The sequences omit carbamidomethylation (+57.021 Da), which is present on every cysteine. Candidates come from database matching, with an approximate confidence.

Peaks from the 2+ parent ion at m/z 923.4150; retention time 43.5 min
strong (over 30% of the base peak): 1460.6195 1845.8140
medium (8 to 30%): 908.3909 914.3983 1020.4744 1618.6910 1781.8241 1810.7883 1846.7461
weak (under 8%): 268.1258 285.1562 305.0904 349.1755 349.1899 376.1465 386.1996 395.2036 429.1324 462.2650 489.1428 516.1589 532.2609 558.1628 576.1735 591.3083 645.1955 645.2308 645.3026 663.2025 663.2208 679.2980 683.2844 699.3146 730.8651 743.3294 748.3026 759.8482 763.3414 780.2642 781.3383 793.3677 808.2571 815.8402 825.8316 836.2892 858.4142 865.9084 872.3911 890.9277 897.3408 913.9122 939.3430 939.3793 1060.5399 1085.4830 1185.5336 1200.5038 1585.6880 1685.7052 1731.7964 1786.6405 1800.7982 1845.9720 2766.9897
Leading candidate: NLGTPYDYGSVM(+15.99)HYGR
Assignment confidence: 99%
Close rivals: none found
Molecular formula: C81H116N22O26S | Share of listed intensity explained: 52% | Backbone bonds with an ion: 9 of 15 | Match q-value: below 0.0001 | Precursor neutral mass: 1844.815 Da | Residues the ladder does not order: P5-Y6, Y8-V11, Y14-R16
Assignments: 395.20 (y_3 +YGR); 532.26 (y_4 +H); 679.30 (y_5 +M(+15.99)); 1085.48 (y_9); 1200.50 (y_10 +D); 1460.62 (y_12 +PY); 781.34 (y_13²⁺ +T); 1618.69 (y_14 +G); 1731.80 (y_15 +L); 285.16 (b_3 +NLG); 386.20 (b_4 +T); 858.41 (y_8-CH4SO); 268.13 (b_3-NH3); 743.33 (b_7-H2O); 914.40 (prec-H2O²⁺); 1845.81 (prec); 376.15 (int(PYD))

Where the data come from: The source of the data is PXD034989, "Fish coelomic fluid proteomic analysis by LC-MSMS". Digested with trypsin. MS instrument: timsTOF Pro.